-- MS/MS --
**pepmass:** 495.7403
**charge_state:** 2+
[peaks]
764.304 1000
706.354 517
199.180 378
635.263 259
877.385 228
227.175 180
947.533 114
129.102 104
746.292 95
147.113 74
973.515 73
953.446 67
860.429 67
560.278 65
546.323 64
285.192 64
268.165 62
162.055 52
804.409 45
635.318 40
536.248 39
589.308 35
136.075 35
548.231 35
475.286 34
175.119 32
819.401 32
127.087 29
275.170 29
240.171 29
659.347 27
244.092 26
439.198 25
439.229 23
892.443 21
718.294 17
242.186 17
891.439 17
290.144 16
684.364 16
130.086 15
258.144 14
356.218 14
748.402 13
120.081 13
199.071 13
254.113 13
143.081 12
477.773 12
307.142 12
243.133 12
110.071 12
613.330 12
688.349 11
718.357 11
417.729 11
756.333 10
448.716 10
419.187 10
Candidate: LLESEES[Formyl]R
Certainty: good
Modifications: formylation on S7
Elemental formula: C40H67N11O18
Calculated monoisotopic mass: 989.4666 Da
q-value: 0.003
Neutral mass: 989.466 Da
Annotation: 175.12 -> y1+ | 290.14 -> y2+ | 419.19 -> y3+ | 548.23 -> y4+ | 635.26 -> y5+ | 764.30 -> y6+ | 877.39 -> y7+ | 439.20 -> y7++ | 227.18 -> b2+ | 356.22 -> b3+ | 746.29 -> y6-H2O+ | 199.18 -> a2+ | 243.13 -> int(LE)

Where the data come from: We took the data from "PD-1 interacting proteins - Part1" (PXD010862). The sample analysed here came from Mus musculus. Conditions of this sample: material: CD4+ effector T cells; extract: Strep-Tactin affinity purification of PD-1 complexes. Proteins were subjected to digestion with trypsin. The measurements were made on Orbitrap Fusion Lumos. These are deconvoluted peaks, so an ion of higher charge, the precursor included, can appear at its 1+ m/z.